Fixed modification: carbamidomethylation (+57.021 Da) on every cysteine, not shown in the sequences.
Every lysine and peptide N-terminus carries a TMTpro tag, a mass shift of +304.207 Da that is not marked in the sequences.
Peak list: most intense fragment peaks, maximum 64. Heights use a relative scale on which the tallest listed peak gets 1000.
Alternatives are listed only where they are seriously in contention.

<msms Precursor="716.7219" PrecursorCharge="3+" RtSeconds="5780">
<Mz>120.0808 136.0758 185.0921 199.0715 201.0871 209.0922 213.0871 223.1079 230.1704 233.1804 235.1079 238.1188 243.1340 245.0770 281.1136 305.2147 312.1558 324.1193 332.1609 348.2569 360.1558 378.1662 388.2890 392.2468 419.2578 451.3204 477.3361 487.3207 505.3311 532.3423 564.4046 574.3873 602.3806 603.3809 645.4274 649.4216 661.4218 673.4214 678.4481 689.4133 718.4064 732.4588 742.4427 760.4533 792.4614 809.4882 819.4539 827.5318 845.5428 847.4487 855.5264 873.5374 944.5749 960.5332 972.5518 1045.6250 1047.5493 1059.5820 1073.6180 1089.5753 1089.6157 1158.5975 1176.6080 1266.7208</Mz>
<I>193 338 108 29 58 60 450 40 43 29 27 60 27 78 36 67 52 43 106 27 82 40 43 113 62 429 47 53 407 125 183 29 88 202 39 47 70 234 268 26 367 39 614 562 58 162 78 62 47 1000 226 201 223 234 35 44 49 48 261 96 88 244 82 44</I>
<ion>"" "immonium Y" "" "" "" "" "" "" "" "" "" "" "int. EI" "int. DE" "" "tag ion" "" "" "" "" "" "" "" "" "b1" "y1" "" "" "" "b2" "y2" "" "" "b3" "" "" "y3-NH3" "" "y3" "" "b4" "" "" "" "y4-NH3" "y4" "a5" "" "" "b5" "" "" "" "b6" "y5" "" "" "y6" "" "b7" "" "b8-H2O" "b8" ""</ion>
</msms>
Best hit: NLADEIESYMNLK, probability 0.99
PTMs: only the fixed ones; Chemical formula: C82[13C]14H156N18[15N]4O30S; Precursor mass error: +0.4 ppm; Intensity explained: 46%; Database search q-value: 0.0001; Neutral mass: 2147.144 Da

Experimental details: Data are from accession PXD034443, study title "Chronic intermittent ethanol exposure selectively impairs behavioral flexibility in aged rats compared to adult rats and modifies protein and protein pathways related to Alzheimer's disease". The sample material stems from Rattus norvegicus. Sample conditions: material: hippocampus; time: aged (70 weeks old at start); tmt mix: ethanol gavage and water gavage rats; fraction: 3. Peptides were produced with trypsin as the protease. MS instrument: Q Exactive HF.